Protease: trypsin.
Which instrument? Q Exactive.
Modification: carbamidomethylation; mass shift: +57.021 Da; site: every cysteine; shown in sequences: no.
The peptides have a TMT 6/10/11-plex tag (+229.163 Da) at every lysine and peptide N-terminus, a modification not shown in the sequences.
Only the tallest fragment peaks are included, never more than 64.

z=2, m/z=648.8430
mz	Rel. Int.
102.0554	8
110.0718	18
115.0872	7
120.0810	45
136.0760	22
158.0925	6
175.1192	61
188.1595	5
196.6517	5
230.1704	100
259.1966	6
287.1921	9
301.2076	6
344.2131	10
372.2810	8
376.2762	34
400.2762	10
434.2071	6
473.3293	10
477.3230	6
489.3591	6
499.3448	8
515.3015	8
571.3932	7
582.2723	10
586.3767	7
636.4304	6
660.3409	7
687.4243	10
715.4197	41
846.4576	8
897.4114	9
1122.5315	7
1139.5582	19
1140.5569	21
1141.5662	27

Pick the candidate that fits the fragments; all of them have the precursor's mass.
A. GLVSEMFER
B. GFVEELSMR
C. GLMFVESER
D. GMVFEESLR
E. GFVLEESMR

A
How many b and y ions match? 9 for A, 2 for B, 4 for C, 2 for D and 2 for E.

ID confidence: 99%
Peak assignments:
ion	m/z
cleaved tag	230.1704
y1	175.1192
Imm-F	120.0810
b5	715.4197
b2	400.2762
a5	687.4243
y4	582.2723
b1	287.1921
y7	897.4114
b6	846.4576
b3	499.3448
Imm-E	102.0554
a2	372.2810
b4	586.3767
y1-NH3	158.0925
y3-NH3	434.2071
a1	259.1966